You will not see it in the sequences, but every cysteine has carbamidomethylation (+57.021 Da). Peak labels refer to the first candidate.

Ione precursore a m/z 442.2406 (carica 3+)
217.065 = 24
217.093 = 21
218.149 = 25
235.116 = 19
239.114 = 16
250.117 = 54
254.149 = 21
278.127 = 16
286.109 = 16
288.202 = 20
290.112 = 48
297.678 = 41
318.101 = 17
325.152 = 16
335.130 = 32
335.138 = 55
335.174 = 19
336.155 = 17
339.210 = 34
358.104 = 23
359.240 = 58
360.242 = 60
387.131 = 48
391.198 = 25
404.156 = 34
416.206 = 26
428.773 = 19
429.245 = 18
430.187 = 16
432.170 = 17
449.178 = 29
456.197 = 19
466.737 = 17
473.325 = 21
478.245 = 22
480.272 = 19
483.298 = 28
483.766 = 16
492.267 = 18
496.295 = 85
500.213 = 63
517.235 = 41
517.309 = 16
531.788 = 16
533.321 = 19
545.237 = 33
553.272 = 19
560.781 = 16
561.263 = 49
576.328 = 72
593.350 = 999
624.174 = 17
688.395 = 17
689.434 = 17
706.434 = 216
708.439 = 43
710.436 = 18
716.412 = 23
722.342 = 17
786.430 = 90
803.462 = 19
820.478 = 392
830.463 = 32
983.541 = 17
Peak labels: y(2) +IR = 288.202, y(3) +A = 359.240, y(4) +H = 496.295, y(5) +P = 593.350, y(6) +L = 706.434, y(7) +N = 820.478, y(8) +Y = 983.541, y(8) 2+ = 492.267, y(5)-NH3 = 576.328, y(8)-NH3 2+ = 483.766, b(4)-NH3 = 325.152, internal PH = 235.116, internal YNL = 391.198, internal GNYN = 449.178
Top hit: AVGNYNLPHAIR (0.99)
Mods: none
Chemical formula: C59H93N19O16
Calculated mass: 1323.7048 Da
Precursor mass error: -3.6 ppm
Bonds covered: 7 of 11
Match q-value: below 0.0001
From protein: Histidinol-phosphate aminotransferase 1 (hisC1, Q9A671)
Position in protein: 326-337
Organism: Caulobacter vibrioides
Observed mass: 1323.700 Da
Order not fixed by the main ion series: A1-N4, I11-R12

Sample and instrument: The sample was sourced from Caulobacter vibrioides NA1000. The sample: strain: NA1000; material: whole cells. The digest was prepared with trypsin. These spectra were measured on timsTOF Pro.